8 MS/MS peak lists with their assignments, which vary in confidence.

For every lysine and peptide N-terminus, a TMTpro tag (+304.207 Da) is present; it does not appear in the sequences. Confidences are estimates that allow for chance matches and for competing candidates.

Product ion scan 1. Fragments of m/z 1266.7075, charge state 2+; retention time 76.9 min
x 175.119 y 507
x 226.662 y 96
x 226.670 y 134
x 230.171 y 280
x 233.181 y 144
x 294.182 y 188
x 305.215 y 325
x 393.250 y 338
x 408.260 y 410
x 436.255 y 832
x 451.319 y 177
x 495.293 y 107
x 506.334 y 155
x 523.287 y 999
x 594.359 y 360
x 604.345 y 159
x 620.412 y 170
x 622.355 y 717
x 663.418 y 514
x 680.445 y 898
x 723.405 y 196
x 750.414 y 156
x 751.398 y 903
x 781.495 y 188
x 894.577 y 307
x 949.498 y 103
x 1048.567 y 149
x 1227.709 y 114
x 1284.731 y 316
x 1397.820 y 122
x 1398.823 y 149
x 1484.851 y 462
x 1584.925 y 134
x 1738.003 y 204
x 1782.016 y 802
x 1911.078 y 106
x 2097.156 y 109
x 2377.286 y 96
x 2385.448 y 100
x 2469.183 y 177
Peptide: MSVQ[Deamidated]PTVSLGGFEITPPVVLR
P(correct): 0.99
Not ruled out: n/a
Fragment annotation:
x 175.119 y 507 annotation y1
x 226.662 y 96 annotation unassigned
x 226.670 y 134 annotation unassigned
x 230.171 y 280 annotation unassigned
x 233.181 y 144 annotation unassigned
x 294.182 y 188 annotation int. PPV
x 305.215 y 325 annotation whole tag
x 393.250 y 338 annotation int. PPVV
x 408.260 y 410 annotation a1
x 436.255 y 832 annotation b1
x 451.319 y 177 annotation unassigned
x 495.293 y 107 annotation a2
x 506.334 y 155 annotation int. PPVVL
x 523.287 y 999 annotation b2
x 594.359 y 360 annotation a3
x 604.345 y 159 annotation b3-18
x 620.412 y 170 annotation unassigned
x 622.355 y 717 annotation b3
x 663.418 y 514 annotation y6-17
x 680.445 y 898 annotation y6
x 723.405 y 196 annotation a4
x 750.414 y 156 annotation unassigned
x 751.398 y 903 annotation b4
x 781.495 y 188 annotation y7
x 894.577 y 307 annotation y8
x 949.498 y 103 annotation b6
x 1048.567 y 149 annotation b7
x 1227.709 y 114 annotation y11
x 1284.731 y 316 annotation y12
x 1397.820 y 122 annotation y13
x 1398.823 y 149 annotation y13 M+1
x 1484.851 y 462 annotation y14
x 1584.925 y 134 annotation unassigned
x 1738.003 y 204 annotation unassigned
x 1782.016 y 802 annotation y17
x 1911.078 y 106 annotation unassigned
x 2097.156 y 109 annotation y20
x 2377.286 y 96 annotation unassigned
x 2385.448 y 100 annotation unassigned
x 2469.183 y 177 annotation unassigned

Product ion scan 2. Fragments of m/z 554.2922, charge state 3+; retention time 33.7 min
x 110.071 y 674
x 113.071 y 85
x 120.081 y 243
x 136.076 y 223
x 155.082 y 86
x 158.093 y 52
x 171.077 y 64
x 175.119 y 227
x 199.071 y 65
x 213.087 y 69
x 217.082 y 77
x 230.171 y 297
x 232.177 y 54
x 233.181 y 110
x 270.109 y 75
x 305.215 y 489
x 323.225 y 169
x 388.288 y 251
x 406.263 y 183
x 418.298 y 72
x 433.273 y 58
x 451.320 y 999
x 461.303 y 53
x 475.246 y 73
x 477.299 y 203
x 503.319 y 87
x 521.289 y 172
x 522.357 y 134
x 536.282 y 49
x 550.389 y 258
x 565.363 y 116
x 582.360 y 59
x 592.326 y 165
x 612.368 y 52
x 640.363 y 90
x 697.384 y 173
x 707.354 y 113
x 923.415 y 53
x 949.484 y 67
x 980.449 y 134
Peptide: TN[Deamidated]ADTDGMVK
P(correct): 0.99
Not ruled out: n/a
Fragment annotation:
x 110.071 y 674 annotation unassigned
x 113.071 y 85 annotation unassigned
x 120.081 y 243 annotation unassigned
x 136.076 y 223 annotation unassigned
x 155.082 y 86 annotation unassigned
x 158.093 y 52 annotation unassigned
x 171.077 y 64 annotation unassigned
x 175.119 y 227 annotation unassigned
x 199.071 y 65 annotation unassigned
x 213.087 y 69 annotation unassigned
x 217.082 y 77 annotation unassigned
x 230.171 y 297 annotation unassigned
x 232.177 y 54 annotation unassigned
x 233.181 y 110 annotation unassigned
x 270.109 y 75 annotation unassigned
x 305.215 y 489 annotation whole tag
x 323.225 y 169 annotation unassigned
x 388.288 y 251 annotation unassigned
x 406.263 y 183 annotation b1
x 418.298 y 72 annotation unassigned
x 433.273 y 58 annotation unassigned
x 451.320 y 999 annotation y1
x 461.303 y 53 annotation unassigned
x 475.246 y 73 annotation unassigned
x 477.299 y 203 annotation unassigned
x 503.319 y 87 annotation unassigned
x 521.289 y 172 annotation b2
x 522.357 y 134 annotation unassigned
x 536.282 y 49 annotation unassigned
x 550.389 y 258 annotation y2
x 565.363 y 116 annotation unassigned
x 582.360 y 59 annotation unassigned
x 592.326 y 165 annotation b3
x 612.368 y 52 annotation unassigned
x 640.363 y 90 annotation unassigned
x 697.384 y 173 annotation unassigned
x 707.354 y 113 annotation b4
x 923.415 y 53 annotation unassigned
x 949.484 y 67 annotation unassigned
x 980.449 y 134 annotation b7

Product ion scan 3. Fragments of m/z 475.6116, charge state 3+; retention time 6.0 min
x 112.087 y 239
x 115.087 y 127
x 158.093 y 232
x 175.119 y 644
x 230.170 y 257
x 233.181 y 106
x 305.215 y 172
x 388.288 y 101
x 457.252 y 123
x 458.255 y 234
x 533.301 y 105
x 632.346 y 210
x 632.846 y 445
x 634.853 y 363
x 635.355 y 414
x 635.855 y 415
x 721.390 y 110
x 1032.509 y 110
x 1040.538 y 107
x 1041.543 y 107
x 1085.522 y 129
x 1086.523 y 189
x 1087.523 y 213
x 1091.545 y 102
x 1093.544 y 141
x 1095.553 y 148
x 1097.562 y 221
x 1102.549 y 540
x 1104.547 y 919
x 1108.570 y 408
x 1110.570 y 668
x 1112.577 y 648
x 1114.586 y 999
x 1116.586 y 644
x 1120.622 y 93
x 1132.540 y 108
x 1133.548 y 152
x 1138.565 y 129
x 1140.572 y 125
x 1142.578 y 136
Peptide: GGGGGGGNRK
P(correct): 0.55
Not ruled out: n/a
Fragment annotation:
x 112.087 y 239 annotation imm R-17
x 115.087 y 127 annotation unassigned
x 158.093 y 232 annotation unassigned
x 175.119 y 644 annotation unassigned
x 230.170 y 257 annotation unassigned
x 233.181 y 106 annotation unassigned
x 305.215 y 172 annotation whole tag
x 388.288 y 101 annotation unassigned
x 457.252 y 123 annotation unassigned
x 458.255 y 234 annotation unassigned
x 533.301 y 105 annotation b4
x 632.346 y 210 annotation unassigned
x 632.846 y 445 annotation unassigned
x 634.853 y 363 annotation unassigned
x 635.355 y 414 annotation unassigned
x 635.855 y 415 annotation unassigned
x 721.390 y 110 annotation unassigned
x 1032.509 y 110 annotation unassigned
x 1040.538 y 107 annotation unassigned
x 1041.543 y 107 annotation unassigned
x 1085.522 y 129 annotation unassigned
x 1086.523 y 189 annotation unassigned
x 1087.523 y 213 annotation unassigned
x 1091.545 y 102 annotation unassigned
x 1093.544 y 141 annotation unassigned
x 1095.553 y 148 annotation unassigned
x 1097.562 y 221 annotation unassigned
x 1102.549 y 540 annotation unassigned
x 1104.547 y 919 annotation unassigned
x 1108.570 y 408 annotation unassigned
x 1110.570 y 668 annotation unassigned
x 1112.577 y 648 annotation unassigned
x 1114.586 y 999 annotation unassigned
x 1116.586 y 644 annotation unassigned
x 1120.622 y 93 annotation unassigned
x 1132.540 y 108 annotation unassigned
x 1133.548 y 152 annotation unassigned
x 1138.565 y 129 annotation unassigned
x 1140.572 y 125 annotation unassigned
x 1142.578 y 136 annotation unassigned

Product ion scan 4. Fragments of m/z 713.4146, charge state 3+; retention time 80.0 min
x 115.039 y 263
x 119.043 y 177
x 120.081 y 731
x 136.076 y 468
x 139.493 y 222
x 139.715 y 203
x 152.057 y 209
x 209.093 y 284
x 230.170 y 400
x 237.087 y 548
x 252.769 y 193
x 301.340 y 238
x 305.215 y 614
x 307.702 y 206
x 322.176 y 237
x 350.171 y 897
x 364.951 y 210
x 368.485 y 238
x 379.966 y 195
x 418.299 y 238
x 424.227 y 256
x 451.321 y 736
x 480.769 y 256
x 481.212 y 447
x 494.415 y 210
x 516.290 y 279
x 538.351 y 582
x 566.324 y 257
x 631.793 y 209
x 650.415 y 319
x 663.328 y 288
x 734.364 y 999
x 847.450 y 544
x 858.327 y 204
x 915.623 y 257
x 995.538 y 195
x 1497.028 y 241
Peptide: N[Deamidated]DGAAILAAVSSIAQK
P(correct): 0.85
Not ruled out: n/a
Fragment annotation:
x 115.039 y 263 annotation unassigned
x 119.043 y 177 annotation unassigned
x 120.081 y 731 annotation unassigned
x 136.076 y 468 annotation unassigned
x 139.493 y 222 annotation unassigned
x 139.715 y 203 annotation unassigned
x 152.057 y 209 annotation unassigned
x 209.093 y 284 annotation unassigned
x 230.170 y 400 annotation unassigned
x 237.087 y 548 annotation unassigned
x 252.769 y 193 annotation unassigned
x 301.340 y 238 annotation unassigned
x 305.215 y 614 annotation whole tag
x 307.702 y 206 annotation unassigned
x 322.176 y 237 annotation unassigned
x 350.171 y 897 annotation unassigned
x 364.951 y 210 annotation unassigned
x 368.485 y 238 annotation unassigned
x 379.966 y 195 annotation unassigned
x 418.299 y 238 annotation unassigned
x 424.227 y 256 annotation unassigned
x 451.321 y 736 annotation y1
x 480.769 y 256 annotation unassigned
x 481.212 y 447 annotation unassigned
x 494.415 y 210 annotation unassigned
x 516.290 y 279 annotation unassigned
x 538.351 y 582 annotation unassigned
x 566.324 y 257 annotation unassigned
x 631.793 y 209 annotation unassigned
x 650.415 y 319 annotation y3
x 663.328 y 288 annotation b4
x 734.364 y 999 annotation b5
x 847.450 y 544 annotation b6
x 858.327 y 204 annotation unassigned
x 915.623 y 257 annotation unassigned
x 995.538 y 195 annotation unassigned
x 1497.028 y 241 annotation unassigned

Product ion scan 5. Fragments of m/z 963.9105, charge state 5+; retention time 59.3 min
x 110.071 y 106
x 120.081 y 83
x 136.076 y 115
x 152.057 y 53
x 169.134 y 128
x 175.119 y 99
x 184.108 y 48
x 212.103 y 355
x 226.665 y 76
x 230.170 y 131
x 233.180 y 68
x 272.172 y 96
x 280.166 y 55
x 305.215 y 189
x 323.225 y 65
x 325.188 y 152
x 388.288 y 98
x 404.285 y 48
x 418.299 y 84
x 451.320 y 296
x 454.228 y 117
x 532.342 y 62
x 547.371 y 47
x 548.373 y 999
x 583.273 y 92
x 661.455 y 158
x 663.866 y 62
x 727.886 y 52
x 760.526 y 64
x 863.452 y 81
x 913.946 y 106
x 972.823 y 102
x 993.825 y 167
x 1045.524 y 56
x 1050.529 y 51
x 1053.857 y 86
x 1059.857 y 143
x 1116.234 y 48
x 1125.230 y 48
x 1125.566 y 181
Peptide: SQKEEDEQEDLTKDM[Oxidation]EDPTPVPNIEEVVLPK selected as M+1
P(correct): 0.75
Not ruled out: SQKEEDEQEDLTKDM[Oxidation]EDPTPVPN[Deamidated]IEEVVLPK (confidence 0.10)
Deamidation and a 13C precursor both add about 1 Da.
Fragment annotation (best match):
x 110.071 y 106 annotation unassigned
x 120.081 y 83 annotation unassigned
x 136.076 y 115 annotation unassigned
x 152.057 y 53 annotation unassigned
x 169.134 y 128 annotation unassigned
x 175.119 y 99 annotation unassigned
x 184.108 y 48 annotation int. PN-28
x 212.103 y 355 annotation int. PN
x 226.665 y 76 annotation unassigned
x 230.170 y 131 annotation unassigned
x 233.180 y 68 annotation unassigned
x 272.172 y 96 annotation unassigned
x 280.166 y 55 annotation unassigned
x 305.215 y 189 annotation whole tag
x 323.225 y 65 annotation unassigned
x 325.188 y 152 annotation int. PNI
x 388.288 y 98 annotation unassigned
x 404.285 y 48 annotation unassigned
x 418.299 y 84 annotation unassigned
x 451.320 y 296 annotation y1
x 454.228 y 117 annotation int. PNIE
x 532.342 y 62 annotation unassigned
x 547.371 y 47 annotation unassigned
x 548.373 y 999 annotation y2
x 583.273 y 92 annotation int. PNIEE
x 661.455 y 158 annotation y3
x 663.866 y 62 annotation unassigned
x 727.886 y 52 annotation b7^2
x 760.526 y 64 annotation y4
x 863.452 y 81 annotation b14^3
x 913.946 y 106 annotation b10^2
x 972.823 y 102 annotation unassigned
x 993.825 y 167 annotation b17^3
x 1045.524 y 56 annotation unassigned
x 1050.529 y 51 annotation unassigned
x 1053.857 y 86 annotation unassigned
x 1059.857 y 143 annotation b19^3
x 1116.234 y 48 annotation unassigned
x 1125.230 y 48 annotation b21^3
x 1125.566 y 181 annotation b21^3 M+1

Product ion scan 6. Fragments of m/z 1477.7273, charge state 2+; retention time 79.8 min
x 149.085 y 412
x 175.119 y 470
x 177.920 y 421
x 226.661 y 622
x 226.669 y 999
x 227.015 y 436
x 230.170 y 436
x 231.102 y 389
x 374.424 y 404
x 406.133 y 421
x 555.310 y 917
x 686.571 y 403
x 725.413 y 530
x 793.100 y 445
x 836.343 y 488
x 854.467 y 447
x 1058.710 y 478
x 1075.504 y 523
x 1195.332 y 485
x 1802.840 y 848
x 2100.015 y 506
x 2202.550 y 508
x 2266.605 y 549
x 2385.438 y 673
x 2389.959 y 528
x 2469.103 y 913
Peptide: YSIGEPTVPSTLAEEFTYNPFMR selected as M+1
P(correct): 0.90
Not ruled out: n/a
Fragment annotation:
x 149.085 y 412 annotation unassigned
x 175.119 y 470 annotation y1
x 177.920 y 421 annotation unassigned
x 226.661 y 622 annotation unassigned
x 226.669 y 999 annotation unassigned
x 227.015 y 436 annotation unassigned
x 230.170 y 436 annotation unassigned
x 231.102 y 389 annotation unassigned
x 374.424 y 404 annotation unassigned
x 406.133 y 421 annotation unassigned
x 555.310 y 917 annotation b2
x 686.571 y 403 annotation unassigned
x 725.413 y 530 annotation b4
x 793.100 y 445 annotation unassigned
x 836.343 y 488 annotation unassigned
x 854.467 y 447 annotation b5
x 1058.710 y 478 annotation unassigned
x 1075.504 y 523 annotation y8
x 1195.332 y 485 annotation unassigned
x 1802.840 y 848 annotation y15
x 2100.015 y 506 annotation y18
x 2202.550 y 508 annotation unassigned
x 2266.605 y 549 annotation unassigned
x 2385.438 y 673 annotation unassigned
x 2389.959 y 528 annotation unassigned
x 2469.103 y 913 annotation unassigned

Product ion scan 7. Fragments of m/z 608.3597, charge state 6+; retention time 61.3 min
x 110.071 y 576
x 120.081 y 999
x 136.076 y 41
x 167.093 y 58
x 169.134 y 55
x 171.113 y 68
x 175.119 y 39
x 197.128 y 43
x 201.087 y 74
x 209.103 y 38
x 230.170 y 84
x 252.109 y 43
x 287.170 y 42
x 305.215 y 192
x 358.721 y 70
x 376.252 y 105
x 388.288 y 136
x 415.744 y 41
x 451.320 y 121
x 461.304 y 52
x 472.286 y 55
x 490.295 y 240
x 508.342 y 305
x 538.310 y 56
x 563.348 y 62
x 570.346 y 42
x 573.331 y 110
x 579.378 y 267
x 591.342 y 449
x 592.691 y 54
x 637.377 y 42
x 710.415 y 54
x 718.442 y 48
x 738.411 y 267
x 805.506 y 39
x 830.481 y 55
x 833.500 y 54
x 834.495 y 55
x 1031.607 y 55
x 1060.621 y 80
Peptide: ANTFVAELKGLDPARVNVPVIGGHAGK selected as M+2
P(correct): 0.70
Not ruled out: ANTFVAELKGLDPARVN[Deamidated]VPVIGGHAGK selected as M+1 (confidence 0.20)
Deamidation and a 13C precursor both add about 1 Da.
Fragment annotation (best match):
x 110.071 y 576 annotation imm H
x 120.081 y 999 annotation imm F
x 136.076 y 41 annotation unassigned
x 167.093 y 58 annotation unassigned
x 169.134 y 55 annotation int. VP-28
x 171.113 y 68 annotation int. VA
x 175.119 y 39 annotation unassigned
x 197.128 y 43 annotation int. VP
x 201.087 y 74 annotation int. AE
x 209.103 y 38 annotation int. HA
x 230.170 y 84 annotation unassigned
x 252.109 y 43 annotation int. GGH
x 287.170 y 42 annotation unassigned
x 305.215 y 192 annotation whole tag
x 358.721 y 70 annotation y4^2
x 376.252 y 105 annotation b1
x 388.288 y 136 annotation unassigned
x 415.744 y 41 annotation y6^2
x 451.320 y 121 annotation y1
x 461.304 y 52 annotation unassigned
x 472.286 y 55 annotation y7^2
x 490.295 y 240 annotation b2
x 508.342 y 305 annotation y2
x 538.310 y 56 annotation int. PARVN
x 563.348 y 62 annotation a3
x 570.346 y 42 annotation y9^2
x 573.331 y 110 annotation b3-18
x 579.378 y 267 annotation y3
x 591.342 y 449 annotation b3
x 592.691 y 54 annotation y15^3
x 637.377 y 42 annotation int. PARVNV
x 710.415 y 54 annotation a4
x 718.442 y 48 annotation int. KGLD
x 738.411 y 267 annotation b4
x 805.506 y 39 annotation unassigned
x 830.481 y 55 annotation y6
x 833.500 y 54 annotation unassigned
x 834.495 y 55 annotation unassigned
x 1031.607 y 55 annotation unassigned
x 1060.621 y 80 annotation unassigned

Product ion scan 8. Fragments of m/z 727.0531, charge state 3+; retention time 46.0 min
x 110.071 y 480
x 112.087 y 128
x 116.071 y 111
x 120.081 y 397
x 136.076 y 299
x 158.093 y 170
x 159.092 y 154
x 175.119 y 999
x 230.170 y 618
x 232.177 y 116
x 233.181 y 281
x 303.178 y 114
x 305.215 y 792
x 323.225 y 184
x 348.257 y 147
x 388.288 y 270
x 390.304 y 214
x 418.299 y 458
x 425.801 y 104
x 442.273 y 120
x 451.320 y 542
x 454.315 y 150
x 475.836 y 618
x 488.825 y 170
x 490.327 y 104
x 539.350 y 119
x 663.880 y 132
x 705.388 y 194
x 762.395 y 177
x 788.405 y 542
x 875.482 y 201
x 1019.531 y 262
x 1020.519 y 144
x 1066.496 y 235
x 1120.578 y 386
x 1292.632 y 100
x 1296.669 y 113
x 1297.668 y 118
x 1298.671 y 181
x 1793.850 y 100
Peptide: M[Oxidation]LKDYDWINAER selected as M+1
P(correct): 0.65
Not ruled out: n/a
Fragment annotation:
x 110.071 y 480 annotation unassigned
x 112.087 y 128 annotation imm R-17
x 116.071 y 111 annotation unassigned
x 120.081 y 397 annotation unassigned
x 136.076 y 299 annotation imm Y
x 158.093 y 170 annotation y1-17
x 159.092 y 154 annotation imm W
x 175.119 y 999 annotation y1
x 230.170 y 618 annotation unassigned
x 232.177 y 116 annotation unassigned
x 233.181 y 281 annotation unassigned
x 303.178 y 114 annotation unassigned
x 305.215 y 792 annotation whole tag
x 323.225 y 184 annotation unassigned
x 348.257 y 147 annotation unassigned
x 388.288 y 270 annotation unassigned
x 390.304 y 214 annotation unassigned
x 418.299 y 458 annotation unassigned
x 425.801 y 104 annotation unassigned
x 442.273 y 120 annotation unassigned
x 451.320 y 542 annotation unassigned
x 454.315 y 150 annotation unassigned
x 475.836 y 618 annotation unassigned
x 488.825 y 170 annotation unassigned
x 490.327 y 104 annotation unassigned
x 539.350 y 119 annotation unassigned
x 663.880 y 132 annotation unassigned
x 705.388 y 194 annotation parent-64^3
x 762.395 y 177 annotation unassigned
x 788.405 y 542 annotation y6
x 875.482 y 201 annotation unassigned
x 1019.531 y 262 annotation unassigned
x 1020.519 y 144 annotation unassigned
x 1066.496 y 235 annotation y8
x 1120.578 y 386 annotation unassigned
x 1292.632 y 100 annotation unassigned
x 1296.669 y 113 annotation unassigned
x 1297.668 y 118 annotation unassigned
x 1298.671 y 181 annotation unassigned
x 1793.850 y 100 annotation unassigned

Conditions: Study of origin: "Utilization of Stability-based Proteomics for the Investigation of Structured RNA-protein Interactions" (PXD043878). Taxon: Homo sapiens. Proteins were digested with trypsin. Spectra were acquired by HCD fragmentation; the instrument was Orbitrap Exploris 480.